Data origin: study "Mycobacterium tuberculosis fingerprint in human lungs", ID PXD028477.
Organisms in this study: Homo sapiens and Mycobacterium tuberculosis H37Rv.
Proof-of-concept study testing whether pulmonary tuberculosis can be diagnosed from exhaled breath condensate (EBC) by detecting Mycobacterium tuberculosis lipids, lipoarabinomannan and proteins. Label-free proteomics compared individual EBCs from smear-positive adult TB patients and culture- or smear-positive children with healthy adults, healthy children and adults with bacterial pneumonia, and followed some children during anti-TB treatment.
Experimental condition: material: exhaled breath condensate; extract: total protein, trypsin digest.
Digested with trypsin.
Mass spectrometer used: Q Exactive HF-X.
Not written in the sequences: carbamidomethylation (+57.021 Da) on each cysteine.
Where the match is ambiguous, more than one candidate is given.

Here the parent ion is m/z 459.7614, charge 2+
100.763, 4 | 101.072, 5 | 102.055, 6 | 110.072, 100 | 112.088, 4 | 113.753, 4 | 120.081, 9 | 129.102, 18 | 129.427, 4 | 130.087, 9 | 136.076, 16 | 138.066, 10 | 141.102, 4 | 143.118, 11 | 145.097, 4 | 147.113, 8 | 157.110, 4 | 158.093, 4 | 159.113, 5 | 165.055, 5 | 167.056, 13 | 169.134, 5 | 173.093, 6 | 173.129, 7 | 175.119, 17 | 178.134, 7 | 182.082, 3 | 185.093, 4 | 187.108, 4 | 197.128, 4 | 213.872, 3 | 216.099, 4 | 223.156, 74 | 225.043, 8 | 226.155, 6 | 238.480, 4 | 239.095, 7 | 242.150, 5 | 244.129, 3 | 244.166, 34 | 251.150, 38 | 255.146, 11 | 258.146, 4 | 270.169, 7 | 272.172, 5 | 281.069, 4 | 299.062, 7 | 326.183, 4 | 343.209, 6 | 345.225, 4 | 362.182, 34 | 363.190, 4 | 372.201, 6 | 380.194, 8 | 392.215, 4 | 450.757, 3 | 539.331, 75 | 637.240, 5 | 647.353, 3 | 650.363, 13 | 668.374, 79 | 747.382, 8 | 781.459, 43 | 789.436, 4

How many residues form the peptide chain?
8 residues.

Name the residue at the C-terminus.
R = arginine.

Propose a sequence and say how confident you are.
HIEPVAPR - 0.99

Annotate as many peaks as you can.
110.072	Imm-H
668.374	y6
539.331	y5
223.156	a2
781.459	y7
251.150	b2
362.182	b3-H2O
175.119	y1
650.363	y6-H2O
255.146	y2-NH3
380.194	b3
270.169	y5++
343.209	y3
102.055	Imm-E
272.172	y2
169.134	internal-PV-CO
197.128	internal-PV
158.093	y1-NH3
112.088	Imm-R-NH3
326.183	y3-NH3
157.110	y1-H2O
450.757	precursor-H2O++
647.353	b6

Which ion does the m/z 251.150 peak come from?
The peak at m/z 251.150 comes from b2, that is, the first 2 residues (HI), charge 1+.

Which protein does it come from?
Alkyl hydroperoxide reductase Rv2159c (Rv2159c, O06218, Mycobacterium tuberculosis), residues 6 to 13.